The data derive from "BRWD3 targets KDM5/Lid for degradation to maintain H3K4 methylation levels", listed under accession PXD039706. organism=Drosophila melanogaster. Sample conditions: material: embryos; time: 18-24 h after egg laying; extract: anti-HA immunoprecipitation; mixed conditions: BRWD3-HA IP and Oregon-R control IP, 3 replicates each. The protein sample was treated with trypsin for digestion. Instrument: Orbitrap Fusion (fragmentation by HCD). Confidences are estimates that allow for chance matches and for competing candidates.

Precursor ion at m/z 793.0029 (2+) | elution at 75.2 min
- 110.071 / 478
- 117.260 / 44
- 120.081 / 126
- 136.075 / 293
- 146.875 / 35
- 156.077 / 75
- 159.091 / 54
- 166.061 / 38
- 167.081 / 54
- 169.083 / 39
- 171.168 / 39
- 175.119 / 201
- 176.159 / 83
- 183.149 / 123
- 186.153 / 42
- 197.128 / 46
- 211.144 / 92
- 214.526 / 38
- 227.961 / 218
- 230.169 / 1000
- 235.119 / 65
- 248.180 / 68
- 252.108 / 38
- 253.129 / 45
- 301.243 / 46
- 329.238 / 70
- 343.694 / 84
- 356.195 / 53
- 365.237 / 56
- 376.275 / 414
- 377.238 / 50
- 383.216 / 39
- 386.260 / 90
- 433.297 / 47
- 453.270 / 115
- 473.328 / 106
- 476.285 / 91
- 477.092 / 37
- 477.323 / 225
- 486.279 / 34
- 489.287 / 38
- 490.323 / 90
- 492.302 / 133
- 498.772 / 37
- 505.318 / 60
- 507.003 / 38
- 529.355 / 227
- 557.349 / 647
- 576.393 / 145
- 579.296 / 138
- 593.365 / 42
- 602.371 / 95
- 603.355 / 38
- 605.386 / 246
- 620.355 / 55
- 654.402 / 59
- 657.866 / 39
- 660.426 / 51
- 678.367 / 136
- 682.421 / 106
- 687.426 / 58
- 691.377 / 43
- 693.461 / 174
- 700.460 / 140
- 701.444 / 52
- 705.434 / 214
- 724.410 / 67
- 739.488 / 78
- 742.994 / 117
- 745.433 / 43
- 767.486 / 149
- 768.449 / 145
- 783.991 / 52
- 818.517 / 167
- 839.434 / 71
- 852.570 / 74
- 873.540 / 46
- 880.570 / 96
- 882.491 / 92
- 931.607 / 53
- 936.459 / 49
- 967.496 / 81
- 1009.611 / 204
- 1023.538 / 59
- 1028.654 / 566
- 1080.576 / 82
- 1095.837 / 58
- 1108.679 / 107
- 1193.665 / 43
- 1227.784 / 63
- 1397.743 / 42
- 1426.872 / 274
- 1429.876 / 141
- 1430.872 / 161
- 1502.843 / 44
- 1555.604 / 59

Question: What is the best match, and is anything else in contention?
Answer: (+229.16)-VK(+100.02)PLLEVTK(+229.16) 90%

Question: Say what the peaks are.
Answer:
m/z 230.169: whole tag
m/z 557.349: b(2)
m/z 1028.654: y(7)
m/z 376.275: y(1)
m/z 529.355: a(2)
m/z 477.323: y(2)
m/z 705.434: y(4)
m/z 1009.611: b(6)
m/z 818.517: y(5)
m/z 767.486: b(4)
m/z 576.393: y(3)
m/z 453.270: internal PLLE
m/z 1108.679: b(7)
m/z 880.570: b(5)
m/z 739.488: a(4)
m/z 852.570: a(5)
m/z 329.238: b(1)
m/z 654.402: b(3)
m/z 687.426: y(4)-H2O
m/z 931.607: y(6)
m/z 783.991: prec-H2O 2+
m/z 301.243: a(1)

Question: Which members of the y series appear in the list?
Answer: y1, y2, y3, y4, y5, y6 and y7.

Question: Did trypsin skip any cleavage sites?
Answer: Zero.

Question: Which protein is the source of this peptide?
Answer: Myosin heavy chain, non-muscle (zip, Q99323), residues 925 to 933; it is shared, with other genes numbering 1.

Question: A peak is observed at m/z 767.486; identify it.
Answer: m/z 767.486: b(4), the first 4 residues (VKPL), charge 1+.